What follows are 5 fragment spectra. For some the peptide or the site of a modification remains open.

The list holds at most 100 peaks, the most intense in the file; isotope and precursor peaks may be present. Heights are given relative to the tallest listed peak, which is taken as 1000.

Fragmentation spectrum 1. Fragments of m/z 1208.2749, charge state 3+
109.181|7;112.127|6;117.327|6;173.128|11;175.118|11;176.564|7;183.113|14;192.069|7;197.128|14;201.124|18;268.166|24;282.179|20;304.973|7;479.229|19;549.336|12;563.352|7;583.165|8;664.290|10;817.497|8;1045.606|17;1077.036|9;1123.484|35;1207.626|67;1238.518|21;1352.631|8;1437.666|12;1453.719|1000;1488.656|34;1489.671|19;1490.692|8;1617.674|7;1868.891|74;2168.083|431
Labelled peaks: none made
Peptide call: unidentified

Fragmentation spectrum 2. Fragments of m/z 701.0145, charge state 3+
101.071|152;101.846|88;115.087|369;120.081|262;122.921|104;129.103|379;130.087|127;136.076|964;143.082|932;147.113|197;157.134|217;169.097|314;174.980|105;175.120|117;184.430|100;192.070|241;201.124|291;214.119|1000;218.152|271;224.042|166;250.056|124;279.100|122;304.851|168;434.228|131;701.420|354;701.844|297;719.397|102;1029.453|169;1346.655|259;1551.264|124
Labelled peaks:
147.113  y1
218.152  y2
434.228  y4
1029.453  y9
1346.655  y12
143.082  b2
214.119  b3
129.103  y1-H2O
130.087  y1-NH3
201.124  y2-NH3
115.087  a2
101.071  Q immonium
120.081  F immonium
Peptide call: AAALTGAQAGFLTNDQHTN(+0.98)AK
Confidence: 85%
Other contenders: something unlisted [15%]
Mods: deamidation on N19; Formula: C89H141N27O32; Mass error: -0.9 ppm; Protein's organism: Bacillus subtilis

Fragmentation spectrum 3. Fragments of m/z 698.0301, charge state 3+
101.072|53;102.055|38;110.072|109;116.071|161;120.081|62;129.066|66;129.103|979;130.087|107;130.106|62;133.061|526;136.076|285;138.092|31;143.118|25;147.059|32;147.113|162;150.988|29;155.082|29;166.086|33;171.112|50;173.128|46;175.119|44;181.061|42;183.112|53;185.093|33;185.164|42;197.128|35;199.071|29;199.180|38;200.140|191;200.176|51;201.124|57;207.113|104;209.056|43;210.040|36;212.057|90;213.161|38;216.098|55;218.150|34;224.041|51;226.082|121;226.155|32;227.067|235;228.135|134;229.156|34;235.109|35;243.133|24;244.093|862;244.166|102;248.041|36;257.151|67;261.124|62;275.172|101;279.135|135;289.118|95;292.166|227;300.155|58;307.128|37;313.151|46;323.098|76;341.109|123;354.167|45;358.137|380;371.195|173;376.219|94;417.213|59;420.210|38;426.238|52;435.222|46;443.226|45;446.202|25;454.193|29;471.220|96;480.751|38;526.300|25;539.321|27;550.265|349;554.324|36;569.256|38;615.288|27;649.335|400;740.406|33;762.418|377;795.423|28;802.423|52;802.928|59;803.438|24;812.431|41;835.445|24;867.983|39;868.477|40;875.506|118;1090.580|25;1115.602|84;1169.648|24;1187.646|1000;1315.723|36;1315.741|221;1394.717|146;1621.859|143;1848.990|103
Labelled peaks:
147.113  y1
218.150  y2
275.172  y3
138.092  y3++
376.219  y4
550.265  y5
649.335  y6
762.418  y7
875.506  y8
1187.646  y11
1315.741  y12
1621.859  y14
867.983  y15++
1848.990  y16
244.093  b2
358.137  b3
471.220  b4
129.103  y1-H2O
130.087  y1-NH3
200.140  y2-H2O
201.124  y2-NH3
802.423  y14-H2O++
802.928  y14-NH3++
226.082  b2-H2O
227.067  b2-NH3
341.109  b3-NH3
454.193  b4-NH3
216.098  a2
443.226  a4
129.066  internal-GA
185.093  internal-PS
185.164  internal-IV-CO
213.161  internal-IV
226.155  internal-KP
228.135  internal-NI
229.156  internal-IE[+14.0157]-CO
257.151  internal-IE[+14.0157]
279.135  internal-E[+14.0157]Y-CO
289.118  internal-E[+14.0157]Y-H2O
292.166  internal-YK
307.128  internal-E[+14.0157]Y
313.151  internal-PSQ
371.195  internal-NIE[+14.0157]
417.213  internal-E[+14.0157]YK-H2O
420.210  internal-IE[+14.0157]Y
426.238  internal-PSQI
435.222  internal-E[+14.0157]YK
539.321  internal-PSQII
101.072  Q immonium
136.076  Y immonium
130.106  y1-H2O M+1
868.477  y15++ M+1
Peptide call: DQNIE[+14.0157]YKPSQIIVC[+71.0371]TGAK
Confidence: 40%
Other contenders: something unlisted [60%]

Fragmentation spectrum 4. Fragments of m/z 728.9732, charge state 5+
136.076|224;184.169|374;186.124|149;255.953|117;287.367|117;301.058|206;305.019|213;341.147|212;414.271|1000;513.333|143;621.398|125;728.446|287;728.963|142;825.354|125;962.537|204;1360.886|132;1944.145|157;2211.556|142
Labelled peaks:
414.271  y4
513.333  y5
962.537  y9
186.124  y2-H2O
341.147  internal-PEN
136.076  Y immonium
Peptide call: LTNVYGPTETC[+71.0371]VDASVHPVIPENAVQSAYVPIGK selected as M+1
Confidence: 55%
Other contenders: something unlisted [45%]

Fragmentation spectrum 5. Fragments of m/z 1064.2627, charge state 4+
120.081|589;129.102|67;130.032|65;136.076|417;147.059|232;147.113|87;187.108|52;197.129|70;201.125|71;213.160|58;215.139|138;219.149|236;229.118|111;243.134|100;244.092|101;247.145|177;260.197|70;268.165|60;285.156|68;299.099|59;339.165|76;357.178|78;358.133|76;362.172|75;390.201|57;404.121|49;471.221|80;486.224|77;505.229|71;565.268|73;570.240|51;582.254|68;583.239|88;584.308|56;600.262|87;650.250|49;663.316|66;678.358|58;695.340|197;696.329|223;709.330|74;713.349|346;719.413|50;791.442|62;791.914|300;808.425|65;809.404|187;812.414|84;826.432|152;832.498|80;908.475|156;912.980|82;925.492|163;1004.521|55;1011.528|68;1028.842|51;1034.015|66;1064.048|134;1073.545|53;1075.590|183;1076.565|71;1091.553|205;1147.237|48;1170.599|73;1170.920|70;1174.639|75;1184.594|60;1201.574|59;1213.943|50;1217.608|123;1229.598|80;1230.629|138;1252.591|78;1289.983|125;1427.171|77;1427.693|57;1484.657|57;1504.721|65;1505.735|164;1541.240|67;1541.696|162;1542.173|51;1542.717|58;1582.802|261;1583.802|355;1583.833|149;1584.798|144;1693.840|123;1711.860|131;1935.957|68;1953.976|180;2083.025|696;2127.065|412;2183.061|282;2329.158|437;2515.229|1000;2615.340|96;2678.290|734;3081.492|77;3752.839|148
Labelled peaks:
147.113  y1
260.197  y2
719.413  y7
832.498  y8
1075.590  y11
1174.639  y12
1582.802  y15
791.914  y15++
1711.860  y16
912.980  y17++
1953.976  y18
2083.025  y19
1091.553  y20++
2329.158  y21
1229.598  y22++
2515.229  y23
2678.290  y24
1541.696  y27++
243.134  b2
357.178  b3
486.224  b4
600.262  b5
713.349  b6
826.432  b7
925.492  b8
129.102  y1-H2O
1693.840  y16-H2O
1935.957  y18-H2O
339.165  b3-H2O
582.254  b5-H2O
583.239  b5-NH3
695.340  b6-H2O
696.329  b6-NH3
808.425  b7-H2O
809.404  b7-NH3
908.475  b8-NH3
215.139  a2
201.125  internal-SL
213.160  internal-IV
219.149  internal-VF-CO
229.118  internal-VE
244.092  internal-NE
247.145  internal-VF
362.172  internal-FVD
471.221  internal-INEN
505.229  internal-EFVE
120.081  F immonium
136.076  Y immonium
1583.802  y15 M+1
1584.798  y15 M+2
Peptide call: EINENLIVFVDN[+0.9840]C[+71.0371]YGEFVEELEPC[+71.0371]HVGADLMAGSLIK selected as M+1
Confidence: 55%
Other contenders: EINENLIVFVDNC[+71.0371]YGEFVEELEPC[+71.0371]HVGADLMAGSLIK selected as M+2 [30%]
Protein's organism: Bacillus subtilis

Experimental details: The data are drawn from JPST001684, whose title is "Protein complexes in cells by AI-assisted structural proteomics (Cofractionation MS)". Species of origin: Bacillus subtilis subsp. subtilis str. 168. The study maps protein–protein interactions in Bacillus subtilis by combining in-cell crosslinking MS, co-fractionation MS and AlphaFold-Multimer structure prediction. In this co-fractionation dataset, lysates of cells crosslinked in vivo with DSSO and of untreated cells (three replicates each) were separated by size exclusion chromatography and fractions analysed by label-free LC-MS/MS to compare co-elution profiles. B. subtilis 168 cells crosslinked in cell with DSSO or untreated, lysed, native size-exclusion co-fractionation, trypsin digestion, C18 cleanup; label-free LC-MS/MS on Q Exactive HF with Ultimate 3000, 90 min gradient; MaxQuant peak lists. The digestion used trypsin.